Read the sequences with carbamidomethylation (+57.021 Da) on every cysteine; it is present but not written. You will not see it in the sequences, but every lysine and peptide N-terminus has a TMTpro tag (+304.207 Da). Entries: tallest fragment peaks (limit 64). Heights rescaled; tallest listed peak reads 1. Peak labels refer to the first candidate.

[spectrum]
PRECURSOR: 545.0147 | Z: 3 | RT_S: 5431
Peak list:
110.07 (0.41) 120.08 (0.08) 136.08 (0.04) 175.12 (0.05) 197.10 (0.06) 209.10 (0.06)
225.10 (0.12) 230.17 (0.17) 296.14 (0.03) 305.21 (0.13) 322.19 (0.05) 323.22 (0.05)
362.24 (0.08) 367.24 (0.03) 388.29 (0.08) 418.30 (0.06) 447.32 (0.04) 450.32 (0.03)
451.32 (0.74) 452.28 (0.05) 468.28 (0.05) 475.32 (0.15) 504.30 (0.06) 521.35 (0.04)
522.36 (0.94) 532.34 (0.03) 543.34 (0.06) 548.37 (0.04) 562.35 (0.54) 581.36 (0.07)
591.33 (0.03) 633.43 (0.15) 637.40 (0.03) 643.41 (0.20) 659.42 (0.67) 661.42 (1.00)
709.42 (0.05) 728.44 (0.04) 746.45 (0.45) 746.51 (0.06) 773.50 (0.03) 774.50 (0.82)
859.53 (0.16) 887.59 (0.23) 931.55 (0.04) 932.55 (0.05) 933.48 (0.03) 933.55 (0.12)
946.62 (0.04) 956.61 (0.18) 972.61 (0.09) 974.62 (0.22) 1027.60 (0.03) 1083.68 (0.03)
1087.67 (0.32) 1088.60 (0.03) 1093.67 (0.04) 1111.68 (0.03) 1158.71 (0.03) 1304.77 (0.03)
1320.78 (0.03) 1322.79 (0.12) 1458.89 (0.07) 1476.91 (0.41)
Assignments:
  451.32 y1
  522.36 y2
  659.42 y3
  746.45 y4
  859.53 y5
  972.61 y6
  1158.71 y8
  362.24 b1
  475.32 b2
  562.35 b3
  661.42 b4
  774.50 b5
  887.59 b6
  974.62 b7
  1111.68 b8
  728.44 y4-H2O
  643.41 b4-H2O
  956.61 b7-H2O
  1093.67 b8-H2O
  447.32 a2
  633.43 a4
  746.51 a5
  946.62 a7
  1083.68 a8
  197.10 int SH-CO
  209.10 int HA
  225.10 int SH
  296.14 int SHA
  110.07 immonium H
  305.21 cleaved tag
Best match: GLSVLLSHAK
How sure: 99%
Modified residues: only the fixed ones | Calculated monoisotopic mass: 1632.0220 Da | Mass error: +0.2 ppm | Share of listed intensity explained: 76% | Cleavages seen: 9 of 9 | Protein match: Transmembrane glycoprotein NMB (Gpnmb, Q99P91) | Neutral mass: 1632.022 Da | Residues the ladder does not order: none

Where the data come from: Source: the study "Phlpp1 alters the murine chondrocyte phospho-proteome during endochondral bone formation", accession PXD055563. The sample is from Mus musculus. The sample: material: chondrocytes; extract: total protein (unenriched); fraction: 01. The digest was prepared with trypsin. The peptides were measured on Orbitrap Fusion Lumos.